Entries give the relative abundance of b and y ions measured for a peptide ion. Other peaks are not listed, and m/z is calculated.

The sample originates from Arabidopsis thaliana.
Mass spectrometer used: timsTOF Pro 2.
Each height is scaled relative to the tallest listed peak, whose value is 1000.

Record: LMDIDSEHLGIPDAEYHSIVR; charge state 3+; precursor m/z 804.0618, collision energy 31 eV
(474.30 839) y(4)
(487.76 1000) y(8)^2
(593.80 809) y(10)^2
(754.36 771) b(14)^2
(903.47 407) y(7)
(911.96 580) y(16)^2
(941.40 420) b(8)
(974.51 62) y(8)
(1026.01 537) y(18)^2
(1083.53 839) y(19)^2
(1089.53 475) y(9)
(1186.59 204) y(10)
(1224.59 278) b(11)

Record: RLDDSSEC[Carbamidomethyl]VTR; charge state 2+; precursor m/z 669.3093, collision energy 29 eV
(385.22 825) b(3)
(500.25 1000) b(4)
(587.28 427) b(5)
(803.35 259) b(7)
(953.40 644) y(8)
(1062.45 413) b(9)
(1068.43 623) y(9)

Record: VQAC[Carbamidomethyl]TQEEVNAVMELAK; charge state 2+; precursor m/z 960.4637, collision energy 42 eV
(228.13 1000) b(2)
(331.23 787) y(3)
(460.28 511) y(4)
(591.32 362) y(5)
(688.31 489) b(6)
(690.39 305) y(6)
(761.42 503) y(7)
(817.35 766) b(7)
(875.47 511) y(8)
(946.39 773) b(8)
(974.53 461) y(9)
(1045.46 709) b(9)
(1230.54 582) b(11)
(1232.62 333) y(11)
(1329.61 745) b(12)
(1360.68 646) y(12)
(1461.73 64) y(13)

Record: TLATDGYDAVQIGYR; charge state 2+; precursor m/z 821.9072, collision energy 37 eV
(286.18 584) b(3)
(338.18 134) y(2)
(395.20 765) y(3)
(502.25 758) b(5)
(508.29 906) y(4)
(559.27 638) b(6)
(636.35 497) y(5)
(735.41 711) y(6)
(806.45 577) y(7)
(837.36 1000) b(8)
(908.40 497) b(9)
(921.48 349) y(8)
(1007.47 490) b(10)
(1084.54 470) y(9)
(1141.56 262) y(10)
(1248.61 671) b(12)
(1256.59 302) y(11)
(1357.64 362) y(12)
(1428.68 60) y(13)

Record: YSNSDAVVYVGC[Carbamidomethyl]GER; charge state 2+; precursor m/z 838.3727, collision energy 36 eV
(567.20 714) b(5)
(578.24 1000) y(5)
(638.24 420) b(6)
(677.30 193) y(6)
(737.31 664) b(7)
(840.37 597) y(7)
(939.44 412) y(8)
(999.44 807) b(9)
(1038.50 395) y(9)
(1224.57 916) y(11)